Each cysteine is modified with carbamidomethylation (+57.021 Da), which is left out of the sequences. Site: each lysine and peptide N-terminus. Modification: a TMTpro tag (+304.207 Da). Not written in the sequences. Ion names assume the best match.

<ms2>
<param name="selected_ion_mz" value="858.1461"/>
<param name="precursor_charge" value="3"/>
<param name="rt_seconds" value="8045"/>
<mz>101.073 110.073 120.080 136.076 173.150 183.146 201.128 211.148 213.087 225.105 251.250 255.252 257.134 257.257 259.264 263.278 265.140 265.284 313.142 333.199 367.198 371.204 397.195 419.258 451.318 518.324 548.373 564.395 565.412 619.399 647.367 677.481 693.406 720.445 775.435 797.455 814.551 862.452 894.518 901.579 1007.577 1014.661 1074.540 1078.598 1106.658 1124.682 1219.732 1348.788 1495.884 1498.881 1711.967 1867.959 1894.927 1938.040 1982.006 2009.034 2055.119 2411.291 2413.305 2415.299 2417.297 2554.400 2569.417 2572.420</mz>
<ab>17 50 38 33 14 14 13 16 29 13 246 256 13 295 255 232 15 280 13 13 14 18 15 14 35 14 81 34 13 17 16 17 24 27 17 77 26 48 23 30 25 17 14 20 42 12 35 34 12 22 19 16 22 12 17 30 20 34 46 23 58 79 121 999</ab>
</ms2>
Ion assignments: {"y1": 451.318, "y2": 564.395, "y3": 677.481, "y4": 814.551, "y5": 901.579, "y6": 1014.661, "y9 2+": 693.406, "y10": 1498.881, "y15": 2055.119, "b1": 419.258, "b2": 518.324, "b3": 647.367, "b4": 775.435, "b5": 862.452, "b7": 1074.540, "b15": 2009.034, "precursor": 2572.420, "imm(H)": 110.073}
Sequences that fit: {"NVEQSPDLQDQLSHLLK": 0.90}
PTMs: only the fixed ones
Elemental formula: C100[13C]14H188N26[15N]4O36
Precursor mass error: +0.4 ppm
Intensity explained: 34%
Residues the ladder does not order: P6-D7, Q9-Q11

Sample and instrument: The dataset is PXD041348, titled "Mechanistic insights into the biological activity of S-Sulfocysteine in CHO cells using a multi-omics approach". Organism(s): Cricetulus griseus. Conditions of this sample: run type: fraction series; strain: CHO-K1 GS; material: cells; extract: tryptic peptides, high pH reversed-phase fraction; fraction: fraction 3. Cleavage enzyme: trypsin. Instrument of acquisition: timsTOF Pro.